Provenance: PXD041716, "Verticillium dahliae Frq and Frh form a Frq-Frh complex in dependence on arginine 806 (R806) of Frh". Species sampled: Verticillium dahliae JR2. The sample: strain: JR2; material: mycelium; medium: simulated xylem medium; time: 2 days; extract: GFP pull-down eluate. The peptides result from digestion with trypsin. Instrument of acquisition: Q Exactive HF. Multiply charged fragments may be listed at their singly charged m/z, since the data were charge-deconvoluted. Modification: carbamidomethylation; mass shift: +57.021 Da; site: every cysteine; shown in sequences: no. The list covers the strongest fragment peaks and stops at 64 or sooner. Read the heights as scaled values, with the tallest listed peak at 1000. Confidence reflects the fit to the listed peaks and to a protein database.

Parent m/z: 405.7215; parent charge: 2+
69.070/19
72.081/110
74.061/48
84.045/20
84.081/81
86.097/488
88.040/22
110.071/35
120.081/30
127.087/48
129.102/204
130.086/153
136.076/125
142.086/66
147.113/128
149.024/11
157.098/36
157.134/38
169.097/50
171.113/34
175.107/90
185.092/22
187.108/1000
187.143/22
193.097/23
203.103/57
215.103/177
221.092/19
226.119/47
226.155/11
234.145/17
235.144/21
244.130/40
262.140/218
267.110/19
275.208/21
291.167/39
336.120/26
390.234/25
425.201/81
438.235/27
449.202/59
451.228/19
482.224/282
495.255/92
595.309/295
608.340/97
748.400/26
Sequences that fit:
1. TTIGFGSK, almost certain, 99%
Elemental formula: C36H59N9O12
Matched intensity: 34%
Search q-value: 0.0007
Protein: Transketolase (BJF96_g2608, A0A2J8FS45)
Taxon: Verticillium dahliae
Neutral mass: 809.428 Da
What each peak is:
74.061: a1
84.081: imm(K-17)
86.097: imm(L/I)
120.081: imm(F)
129.102: y1-18
130.086: y1-17
147.113: y1
175.107: a2
185.092: b2-18
203.103: b2
234.145: y2
291.167: y3
438.235: y4
495.255: y5
608.340: y6